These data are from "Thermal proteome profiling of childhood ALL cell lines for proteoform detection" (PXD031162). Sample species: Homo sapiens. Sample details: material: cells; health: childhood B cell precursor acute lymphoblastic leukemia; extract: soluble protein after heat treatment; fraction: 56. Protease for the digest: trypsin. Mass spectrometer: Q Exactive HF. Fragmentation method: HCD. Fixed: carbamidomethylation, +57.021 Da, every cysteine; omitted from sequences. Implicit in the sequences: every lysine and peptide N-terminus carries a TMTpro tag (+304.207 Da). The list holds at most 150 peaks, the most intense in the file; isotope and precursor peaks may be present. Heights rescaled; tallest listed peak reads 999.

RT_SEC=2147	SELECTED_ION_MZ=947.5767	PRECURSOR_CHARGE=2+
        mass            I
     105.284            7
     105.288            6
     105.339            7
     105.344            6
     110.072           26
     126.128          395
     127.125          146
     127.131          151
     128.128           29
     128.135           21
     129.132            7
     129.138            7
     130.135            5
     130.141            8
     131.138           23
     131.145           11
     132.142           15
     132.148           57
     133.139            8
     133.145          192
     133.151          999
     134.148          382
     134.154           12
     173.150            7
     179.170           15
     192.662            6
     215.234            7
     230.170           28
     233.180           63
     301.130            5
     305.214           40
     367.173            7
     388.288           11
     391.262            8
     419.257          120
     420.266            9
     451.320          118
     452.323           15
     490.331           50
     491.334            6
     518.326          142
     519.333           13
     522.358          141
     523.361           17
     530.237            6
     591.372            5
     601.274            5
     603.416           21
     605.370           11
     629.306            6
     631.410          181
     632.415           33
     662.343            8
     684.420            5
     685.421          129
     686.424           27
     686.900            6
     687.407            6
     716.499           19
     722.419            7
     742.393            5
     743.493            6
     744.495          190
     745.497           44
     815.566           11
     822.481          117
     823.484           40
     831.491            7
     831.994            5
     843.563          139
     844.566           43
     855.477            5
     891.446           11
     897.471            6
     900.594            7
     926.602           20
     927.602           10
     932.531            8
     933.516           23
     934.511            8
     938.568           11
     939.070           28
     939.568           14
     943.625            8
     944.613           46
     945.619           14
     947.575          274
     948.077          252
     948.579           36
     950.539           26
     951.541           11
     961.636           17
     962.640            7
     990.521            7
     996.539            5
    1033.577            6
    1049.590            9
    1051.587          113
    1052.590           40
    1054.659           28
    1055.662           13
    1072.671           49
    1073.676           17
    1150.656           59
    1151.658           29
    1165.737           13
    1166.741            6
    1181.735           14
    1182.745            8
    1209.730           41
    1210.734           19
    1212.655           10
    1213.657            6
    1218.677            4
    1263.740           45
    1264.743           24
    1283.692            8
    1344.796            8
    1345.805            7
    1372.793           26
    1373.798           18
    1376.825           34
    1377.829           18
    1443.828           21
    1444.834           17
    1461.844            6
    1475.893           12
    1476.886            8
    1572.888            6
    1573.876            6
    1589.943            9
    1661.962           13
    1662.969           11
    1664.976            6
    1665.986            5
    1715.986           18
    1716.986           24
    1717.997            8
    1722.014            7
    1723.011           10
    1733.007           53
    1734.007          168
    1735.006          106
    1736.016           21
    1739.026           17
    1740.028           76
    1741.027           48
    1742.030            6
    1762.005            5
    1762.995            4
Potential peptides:
* NVLLVTQHYAK | confident, 99%
Chemical formula: C75[13C]14H146N18[15N]4O22; Calculated monoisotopic mass: 1893.1333 Da; Intensity explained: 85%; Bonds covered: 10 of 10; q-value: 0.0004; Source protein: Tyrosine-protein kinase SYK (SYK, P43405); Protein positions: 499-509; Protein's organism: Homo sapiens; Neutral mass: 1893.139 Da
Explained peaks: 451.320: y1; 522.358: y2; 685.421: y3; 822.481: y4; 950.539: y5; 1051.587: y6; 1150.656: y7; 1263.740: y8; 1376.825: y9; 1475.893: y10; 419.257: b1; 518.326: b2; 631.410: b3; 744.495: b4; 843.563: b5; 944.613: b6; 1072.671: b7; 1209.730: b8; 605.370: b8(2+); 1372.793: b9; 686.900: b9(2+); 1443.828: b10; 722.419: b10(2+); 933.516: y5-NH3; 1033.577: y6-H2O; 926.602: b6-H2O; 1054.659: b7-H2O; 391.262: a1; 490.331: a2; 603.416: a3; 716.499: a4; 815.566: a5; 1181.735: a8; 1344.796: a9; 938.568: prec-H2O(2+); 939.070: prec-NH3(2+); 947.575: prec(2+); 301.130: int. HY; 367.173: int. TQH; 530.237: int. TQHY; 110.072: H immonium; 305.214: intact tag; 126.128: reporter; 127.125: reporter; 127.131: reporter; 128.128: reporter; 128.135: reporter; 129.132: reporter; 129.138: reporter; 130.135: reporter; 130.141: reporter; 131.138: reporter; 131.145: reporter; 132.142: reporter; 132.148: reporter; 133.139: reporter; 133.145: reporter; 133.151: reporter; 134.148: reporter; 134.154: reporter; 452.323: y1 13C; 491.334: a2 13C; 519.333: b2 13C; 523.361: y2 13C; 632.415: b3 13C; 686.424: y3 13C; 687.407: b9(2+) 13C; 745.497: b4 13C; 823.484: y4 13C; 844.566: b5 13C; 927.602: b6-H2O 13C; 939.568: prec-NH3(2+) 13C; 945.619: b6 13C; 948.077: prec(2+) 13C; 948.579: prec(2+) 13C2; 951.541: y5 13C; 1052.590: y6 13C; 1055.662: b7-H2O 13C; 1073.676: b7 13C; 1151.658: y7 13C; 1182.745: a8 13C; 1210.734: b8 13C; 1264.743: y8 13C; 1345.805: a9 13C; 1373.798: b9 13C; 1377.829: y9 13C; 1444.834: b10 13C; 1476.886: y10 13C